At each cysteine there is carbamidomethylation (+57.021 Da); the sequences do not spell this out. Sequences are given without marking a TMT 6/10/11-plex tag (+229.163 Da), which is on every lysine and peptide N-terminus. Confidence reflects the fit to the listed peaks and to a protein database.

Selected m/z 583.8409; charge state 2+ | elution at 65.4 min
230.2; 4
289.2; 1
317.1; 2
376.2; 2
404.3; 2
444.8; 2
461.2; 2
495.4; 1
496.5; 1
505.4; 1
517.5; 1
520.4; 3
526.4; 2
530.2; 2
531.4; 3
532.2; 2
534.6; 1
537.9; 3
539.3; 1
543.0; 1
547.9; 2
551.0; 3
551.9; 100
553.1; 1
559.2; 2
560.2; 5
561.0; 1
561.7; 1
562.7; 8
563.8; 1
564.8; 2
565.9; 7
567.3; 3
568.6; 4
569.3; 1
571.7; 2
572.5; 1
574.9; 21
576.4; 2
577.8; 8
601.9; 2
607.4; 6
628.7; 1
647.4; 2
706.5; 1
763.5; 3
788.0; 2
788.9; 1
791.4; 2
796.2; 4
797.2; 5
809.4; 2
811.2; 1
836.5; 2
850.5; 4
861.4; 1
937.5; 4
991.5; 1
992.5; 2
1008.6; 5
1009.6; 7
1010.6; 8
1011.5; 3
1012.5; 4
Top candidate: SSGVSGSK - 0.90
Formula: C43[13C]8H89N11[15N]2O17
Monoisotopic mass: 1165.6708 Da
Intensity explained: 15%
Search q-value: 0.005
Species: Rattus norvegicus
Residues whose order the peaks leave open: G3-V4, G6-K8
Identified fragments: y3 (520.4) | y4 (607.4) | y6 (763.5) | y7 (850.5) | b4 (560.2) | p-H2O(2+) (574.9) | b4+i (561.0)

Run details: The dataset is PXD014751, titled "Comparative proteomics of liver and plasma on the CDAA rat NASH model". Taxon: Rattus norvegicus. Sample details: strain: Han Wistar (RjHan:WI); time: 12 weeks on diet; diet: CDAA and CSAA animals mixed in one TMT plex. Protease for the digest: trypsin. The instrument was Orbitrap Fusion Lumos, and the fragmentation method was CID. Fragment m/z values are accurate only to about 0.5.